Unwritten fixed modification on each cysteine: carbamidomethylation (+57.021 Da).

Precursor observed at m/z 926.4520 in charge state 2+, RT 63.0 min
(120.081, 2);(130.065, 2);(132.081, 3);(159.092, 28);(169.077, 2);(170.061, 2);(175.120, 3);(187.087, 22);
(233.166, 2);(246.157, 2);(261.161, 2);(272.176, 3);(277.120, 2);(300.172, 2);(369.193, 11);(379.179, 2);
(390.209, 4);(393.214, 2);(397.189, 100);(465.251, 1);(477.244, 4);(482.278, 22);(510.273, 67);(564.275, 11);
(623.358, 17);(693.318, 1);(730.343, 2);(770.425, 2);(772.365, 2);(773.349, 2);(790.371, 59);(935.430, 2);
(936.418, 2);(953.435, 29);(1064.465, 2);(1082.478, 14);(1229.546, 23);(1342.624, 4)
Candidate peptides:
- [-17.0265]-QVWLIFEYPESSGSAR (0.99)
Molecular formula: C86H122N20O26; Calculated monoisotopic mass: 1850.8839 Da; Precursor mass error: +3.0 ppm; Cleavages seen: 12 of 15; Protein match: Potassium voltage-gated channel subfamily A member 5 (KCNA5, P22460); Residues: 235-250; Taxon: Homo sapiens; Observed mass: 1850.889 Da
Identified fragments:
(120.081, 2) (imm. F);(130.065, 2) (?);(132.081, 3) (?);(159.092, 28) (imm. W);(169.077, 2) (?);(170.061, 2) (?);(175.120, 3) (y_1+);(187.087, 22) (?);
(233.166, 2) (int IF-CO);(246.157, 2) (y_2+);(261.161, 2) (int IF);(272.176, 3) (int WL-CO);(277.120, 2) (int FE);(300.172, 2) (int WL);(369.193, 11) (a_3+);(379.179, 2) (b_3-H2O+);
(390.209, 4) (y_4+);(393.214, 2) (?);(397.189, 100) (b_3+);(465.251, 1) (?);(477.244, 4) (y_5+);(482.278, 22) (a_4+);(510.273, 67) (b_4+);(564.275, 11) (y_6+);
(623.358, 17) (b_5+);(693.318, 1) (y_7+);(730.343, 2) (?);(770.425, 2) (b_6+);(772.365, 2) (y_8-H2O+);(773.349, 2) (y_8-NH3+);(790.371, 59) (y_8+);(935.430, 2) (y_9-H2O+);
(936.418, 2) (?);(953.435, 29) (y_9+);(1064.465, 2) (y_10-H2O+);(1082.478, 14) (y_10+);(1229.546, 23) (y_11+);(1342.624, 4) (y_12+)

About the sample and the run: Taxonomy: Homo sapiens. The protein sample was treated with trypsin for digestion. Note that fragmentation was by HCD.